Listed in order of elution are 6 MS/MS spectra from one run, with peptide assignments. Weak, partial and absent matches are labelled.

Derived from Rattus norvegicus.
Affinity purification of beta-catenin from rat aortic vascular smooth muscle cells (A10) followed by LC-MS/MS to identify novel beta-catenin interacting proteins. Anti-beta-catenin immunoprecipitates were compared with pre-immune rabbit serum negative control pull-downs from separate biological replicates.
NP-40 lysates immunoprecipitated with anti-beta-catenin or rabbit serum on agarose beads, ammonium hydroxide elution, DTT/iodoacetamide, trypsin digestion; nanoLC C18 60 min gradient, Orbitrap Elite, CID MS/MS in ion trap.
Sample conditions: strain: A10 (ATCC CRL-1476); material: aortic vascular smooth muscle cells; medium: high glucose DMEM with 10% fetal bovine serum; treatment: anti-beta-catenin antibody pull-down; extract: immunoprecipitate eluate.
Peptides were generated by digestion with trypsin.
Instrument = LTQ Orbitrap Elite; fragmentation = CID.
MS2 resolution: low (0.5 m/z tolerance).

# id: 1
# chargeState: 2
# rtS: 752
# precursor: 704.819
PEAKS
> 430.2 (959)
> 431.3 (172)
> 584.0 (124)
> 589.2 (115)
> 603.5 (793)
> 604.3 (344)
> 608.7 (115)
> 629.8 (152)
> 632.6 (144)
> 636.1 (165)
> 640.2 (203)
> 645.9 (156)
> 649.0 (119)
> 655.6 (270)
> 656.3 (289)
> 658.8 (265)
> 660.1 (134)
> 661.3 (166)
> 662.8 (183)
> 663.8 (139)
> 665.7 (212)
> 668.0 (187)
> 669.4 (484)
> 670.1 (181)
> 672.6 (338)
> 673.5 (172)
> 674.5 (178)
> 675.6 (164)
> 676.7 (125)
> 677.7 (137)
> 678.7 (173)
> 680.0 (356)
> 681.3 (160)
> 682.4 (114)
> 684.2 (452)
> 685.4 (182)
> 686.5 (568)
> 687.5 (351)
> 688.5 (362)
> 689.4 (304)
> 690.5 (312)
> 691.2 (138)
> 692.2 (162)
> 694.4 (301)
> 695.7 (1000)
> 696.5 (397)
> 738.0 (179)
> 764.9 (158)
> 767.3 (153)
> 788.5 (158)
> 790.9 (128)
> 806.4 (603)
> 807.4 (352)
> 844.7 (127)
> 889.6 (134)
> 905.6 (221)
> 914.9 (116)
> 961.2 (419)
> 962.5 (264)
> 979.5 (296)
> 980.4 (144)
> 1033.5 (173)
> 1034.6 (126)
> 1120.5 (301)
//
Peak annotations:
mz,ion
430.2,y4
806.4,y8
905.6,y9 +V
1033.5,y10 +Q
1120.5,y11 +S
603.5,b5
660.1,b6 +G
979.5,b9 +M[Oxidation]TA
695.7,prec-H2O++
431.3,y4 isotope
980.4,b9 isotope
1034.6,y10 isotope
Leading candidate: [Carbamidomethyl]-C[Carbamidomethyl]ASQVGM[Oxidation]TAPGTR (moderate, 70%)

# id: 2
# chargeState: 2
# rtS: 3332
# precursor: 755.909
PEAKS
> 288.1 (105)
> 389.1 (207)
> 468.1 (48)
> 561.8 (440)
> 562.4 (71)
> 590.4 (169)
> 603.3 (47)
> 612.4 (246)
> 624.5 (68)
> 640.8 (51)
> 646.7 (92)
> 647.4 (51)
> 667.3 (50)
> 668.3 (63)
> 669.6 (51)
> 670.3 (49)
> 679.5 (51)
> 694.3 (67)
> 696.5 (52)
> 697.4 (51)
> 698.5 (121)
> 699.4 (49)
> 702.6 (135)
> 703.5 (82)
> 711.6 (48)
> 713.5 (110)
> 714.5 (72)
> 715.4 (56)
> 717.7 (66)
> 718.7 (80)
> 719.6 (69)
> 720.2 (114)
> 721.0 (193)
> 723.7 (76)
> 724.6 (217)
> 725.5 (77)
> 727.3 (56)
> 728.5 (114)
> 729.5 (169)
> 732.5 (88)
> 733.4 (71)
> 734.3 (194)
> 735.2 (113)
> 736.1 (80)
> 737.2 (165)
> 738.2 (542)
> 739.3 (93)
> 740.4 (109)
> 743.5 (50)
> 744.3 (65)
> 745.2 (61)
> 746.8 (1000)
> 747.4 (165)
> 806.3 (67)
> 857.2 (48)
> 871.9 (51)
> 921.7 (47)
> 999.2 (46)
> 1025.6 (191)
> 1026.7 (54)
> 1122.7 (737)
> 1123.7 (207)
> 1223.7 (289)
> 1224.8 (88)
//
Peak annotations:
mz,ion
647.4,y6
1025.6,y10
1122.7,y11 +P
561.8,y11++
1223.7,y12 +T
612.4,y12++
288.1,b2 +[Carbamidomethyl]-TE
389.1,b3 +T
468.1,b4-H2O
746.8,prec-H2O++
1026.7,y10 isotope
1123.7,y11 isotope
1224.8,y12 isotope
Leading candidate: [Carbamidomethyl]-TETPPPLASLNVSK (very low, 25%) or TE[Carbamidomethyl]TPPPLASLNVSK (very low, 10%)
These differ only in where the modification sits.

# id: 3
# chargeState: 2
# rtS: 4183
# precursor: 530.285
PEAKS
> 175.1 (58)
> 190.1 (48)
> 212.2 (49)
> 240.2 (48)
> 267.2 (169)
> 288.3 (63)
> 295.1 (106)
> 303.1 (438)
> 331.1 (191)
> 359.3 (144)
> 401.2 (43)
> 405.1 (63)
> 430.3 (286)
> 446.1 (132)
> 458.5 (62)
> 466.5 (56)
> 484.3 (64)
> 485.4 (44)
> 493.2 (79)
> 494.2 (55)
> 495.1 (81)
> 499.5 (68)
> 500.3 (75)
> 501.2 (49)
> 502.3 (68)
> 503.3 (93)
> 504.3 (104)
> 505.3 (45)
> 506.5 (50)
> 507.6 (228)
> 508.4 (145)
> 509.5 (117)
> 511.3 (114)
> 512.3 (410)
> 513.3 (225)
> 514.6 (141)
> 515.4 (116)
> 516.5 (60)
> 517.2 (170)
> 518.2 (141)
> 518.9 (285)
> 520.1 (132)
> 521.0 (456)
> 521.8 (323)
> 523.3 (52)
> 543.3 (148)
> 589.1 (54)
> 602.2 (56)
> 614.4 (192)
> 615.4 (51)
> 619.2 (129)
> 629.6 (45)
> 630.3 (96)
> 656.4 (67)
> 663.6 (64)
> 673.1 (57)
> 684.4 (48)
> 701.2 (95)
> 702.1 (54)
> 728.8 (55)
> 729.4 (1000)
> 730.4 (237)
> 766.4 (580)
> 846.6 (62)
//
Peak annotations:
mz,ion
175.1,y1 +R
288.3,y2 +L
359.3,y3 +A
430.3,y4 +A
543.3,y5 +L
614.4,y6 +A
729.4,y7 +D
331.1,b2 +[Carbamidomethyl]-C[Carbamidomethyl]L
446.1,b3 +D
517.2,b4 +A
630.3,b5 +L
701.2,b6 +A
190.1,a1
303.1,a2
521.0,prec-H2O++
615.4,y6 isotope
702.1,b6 isotope
730.4,y7 isotope
Leading candidate: [Carbamidomethyl]-C[Carbamidomethyl]LDALAALR (moderate, 65%)

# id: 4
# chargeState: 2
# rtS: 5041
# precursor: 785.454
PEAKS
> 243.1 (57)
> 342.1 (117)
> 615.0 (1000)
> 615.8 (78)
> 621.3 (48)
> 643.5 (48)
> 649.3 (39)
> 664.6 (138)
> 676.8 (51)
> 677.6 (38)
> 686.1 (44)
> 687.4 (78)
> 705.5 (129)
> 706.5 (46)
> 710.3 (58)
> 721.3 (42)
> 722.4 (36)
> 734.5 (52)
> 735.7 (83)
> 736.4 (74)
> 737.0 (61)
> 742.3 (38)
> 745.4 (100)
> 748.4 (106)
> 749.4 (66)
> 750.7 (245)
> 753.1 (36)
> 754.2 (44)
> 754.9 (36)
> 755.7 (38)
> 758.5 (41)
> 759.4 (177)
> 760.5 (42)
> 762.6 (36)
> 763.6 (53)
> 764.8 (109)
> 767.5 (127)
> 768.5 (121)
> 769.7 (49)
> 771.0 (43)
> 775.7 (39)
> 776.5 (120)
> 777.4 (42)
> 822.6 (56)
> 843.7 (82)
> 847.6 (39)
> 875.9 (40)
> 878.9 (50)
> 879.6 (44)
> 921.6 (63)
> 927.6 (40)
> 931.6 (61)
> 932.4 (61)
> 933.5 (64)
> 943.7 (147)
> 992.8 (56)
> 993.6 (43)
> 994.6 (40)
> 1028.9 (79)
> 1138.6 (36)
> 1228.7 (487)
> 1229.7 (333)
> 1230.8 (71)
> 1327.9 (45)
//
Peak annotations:
mz,ion
721.3,y6
822.6,y7 +T
921.6,y8 +V
1228.7,y11 +PPL
615.0,y11++
1327.9,y12 +V
664.6,y12++
243.1,b2 +[Carbamidomethyl]-GQ
342.1,b3 +V
649.3,b6 +PPL
748.4,b7 +V
933.5,b9-NH3
621.3,a6
776.5,prec-H2O++
749.4,b7 isotope
1229.7,y11 isotope
Leading candidate: [Carbamidomethyl]-GQVPPLVTTNFLVK (low, 40%)

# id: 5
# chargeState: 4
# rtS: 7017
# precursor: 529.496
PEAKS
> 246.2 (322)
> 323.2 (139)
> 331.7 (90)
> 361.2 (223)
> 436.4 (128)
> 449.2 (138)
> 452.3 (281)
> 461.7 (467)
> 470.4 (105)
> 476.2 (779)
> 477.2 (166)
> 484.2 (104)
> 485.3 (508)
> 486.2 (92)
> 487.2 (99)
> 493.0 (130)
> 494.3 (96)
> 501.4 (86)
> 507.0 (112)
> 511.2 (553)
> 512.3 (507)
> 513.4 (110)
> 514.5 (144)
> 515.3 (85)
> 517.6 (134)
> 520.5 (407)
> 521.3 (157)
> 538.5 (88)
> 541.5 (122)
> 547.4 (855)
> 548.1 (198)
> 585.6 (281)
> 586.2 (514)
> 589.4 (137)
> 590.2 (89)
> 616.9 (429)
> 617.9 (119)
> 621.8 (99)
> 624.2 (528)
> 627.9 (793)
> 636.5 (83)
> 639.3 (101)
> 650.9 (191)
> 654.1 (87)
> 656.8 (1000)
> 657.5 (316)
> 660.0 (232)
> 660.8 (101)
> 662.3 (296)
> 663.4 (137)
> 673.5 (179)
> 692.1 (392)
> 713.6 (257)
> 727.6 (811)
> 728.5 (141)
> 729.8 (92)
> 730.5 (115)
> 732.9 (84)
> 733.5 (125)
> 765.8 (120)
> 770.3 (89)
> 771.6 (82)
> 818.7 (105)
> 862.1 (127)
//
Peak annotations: nothing assigned
Leading candidate: unidentified

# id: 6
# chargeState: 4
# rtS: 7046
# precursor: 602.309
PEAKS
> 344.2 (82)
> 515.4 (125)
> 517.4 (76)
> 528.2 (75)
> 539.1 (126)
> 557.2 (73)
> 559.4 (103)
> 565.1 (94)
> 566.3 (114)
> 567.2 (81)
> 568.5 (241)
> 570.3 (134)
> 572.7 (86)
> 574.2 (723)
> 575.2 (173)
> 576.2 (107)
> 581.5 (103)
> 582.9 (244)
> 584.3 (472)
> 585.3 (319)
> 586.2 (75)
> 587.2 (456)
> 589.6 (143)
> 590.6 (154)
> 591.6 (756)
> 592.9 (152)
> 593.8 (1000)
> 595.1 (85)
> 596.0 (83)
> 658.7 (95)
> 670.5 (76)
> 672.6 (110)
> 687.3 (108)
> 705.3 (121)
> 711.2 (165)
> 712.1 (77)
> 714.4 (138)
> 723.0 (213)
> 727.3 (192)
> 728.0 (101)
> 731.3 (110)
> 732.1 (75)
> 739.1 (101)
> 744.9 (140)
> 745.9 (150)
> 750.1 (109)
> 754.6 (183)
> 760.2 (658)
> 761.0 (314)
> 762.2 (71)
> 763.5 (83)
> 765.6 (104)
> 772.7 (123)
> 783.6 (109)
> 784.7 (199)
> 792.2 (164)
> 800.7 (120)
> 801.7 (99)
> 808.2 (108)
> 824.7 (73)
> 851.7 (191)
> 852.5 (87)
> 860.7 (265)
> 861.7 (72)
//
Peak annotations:
mz,ion
517.4,y4
574.2,y5 +G
687.3,y6 +I
824.7,y7 +H
723.0,y12++
772.7,y13++ +V
808.2,y14++ +A
760.2,y20+++
705.3,b6
860.7,b15++
557.2,y5-NH3
670.5,y6-NH3
792.2,b14++ or b7
851.7,y15++ or b15-H2O++
575.2,y5 isotope
Leading candidate: KFDVNTSAVQVLIEHIGNLDR plus a potassium ion in place of a proton (+37.956 Da), site not determined (high, 90%)